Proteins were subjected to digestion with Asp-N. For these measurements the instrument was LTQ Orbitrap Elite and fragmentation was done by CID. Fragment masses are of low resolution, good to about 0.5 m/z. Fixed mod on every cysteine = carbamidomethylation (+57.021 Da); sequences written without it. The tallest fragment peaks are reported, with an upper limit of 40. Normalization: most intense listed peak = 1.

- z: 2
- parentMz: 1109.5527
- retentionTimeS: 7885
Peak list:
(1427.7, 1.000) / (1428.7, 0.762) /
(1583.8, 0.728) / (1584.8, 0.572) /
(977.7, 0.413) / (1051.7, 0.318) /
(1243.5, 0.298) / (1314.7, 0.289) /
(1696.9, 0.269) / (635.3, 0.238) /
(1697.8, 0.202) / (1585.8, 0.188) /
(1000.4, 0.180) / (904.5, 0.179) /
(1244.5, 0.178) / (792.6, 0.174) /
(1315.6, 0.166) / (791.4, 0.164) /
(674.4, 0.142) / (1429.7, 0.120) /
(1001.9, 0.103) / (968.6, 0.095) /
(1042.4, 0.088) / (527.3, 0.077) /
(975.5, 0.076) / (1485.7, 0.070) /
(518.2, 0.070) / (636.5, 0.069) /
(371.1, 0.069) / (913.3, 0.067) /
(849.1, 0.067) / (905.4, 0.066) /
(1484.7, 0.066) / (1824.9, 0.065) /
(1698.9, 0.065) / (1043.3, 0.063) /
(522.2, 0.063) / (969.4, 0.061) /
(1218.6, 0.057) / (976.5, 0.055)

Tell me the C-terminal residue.
It is valine (V).

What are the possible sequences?
DDSALNERVNEAIGVLQEFV
Reliability: 99%

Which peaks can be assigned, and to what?
371.1 = b4-H2O+; 522.2 = y4+; 635.3 = y5+; 636.5 = y5+ isotope; 791.4 = y7+; 792.6 = b15++; 849.1 = b16++; 904.5 = y8+; 905.4 = y8+ isotope; 968.6 = b18-H2O++; 975.5 = y9+; 976.5 = y9+ isotope; 977.7 = b18++; 1000.4 = b9+; 1218.6 = y11+; 1243.5 = b11+; 1244.5 = b11+ isotope; 1314.7 = b12+; 1315.6 = b12+ isotope; 1427.7 = b13+; 1428.7 = b13+ isotope; 1484.7 = b14+; 1485.7 = b14+ isotope; 1583.8 = b15+; 1584.8 = b15+ isotope; 1696.9 = b16+; 1697.8 = b16+ isotope; 1824.9 = b17+

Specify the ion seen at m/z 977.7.
The m/z 977.7 peak is b18++, meaning the first 18 residues (DDSALNERVNEAIGVLQE), charge 2+.

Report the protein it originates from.
Polyadenylate-binding protein, cytoplasmic and nuclear (pab1, P31209), residues 626 to 645.

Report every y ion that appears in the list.
y4, y5, y7, y8, y9 and y11.

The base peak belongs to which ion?
The annotation at m/z 1427.7 is b13+, which stands for the first 13 residues (DDSALNERVNEAI), charge 1+.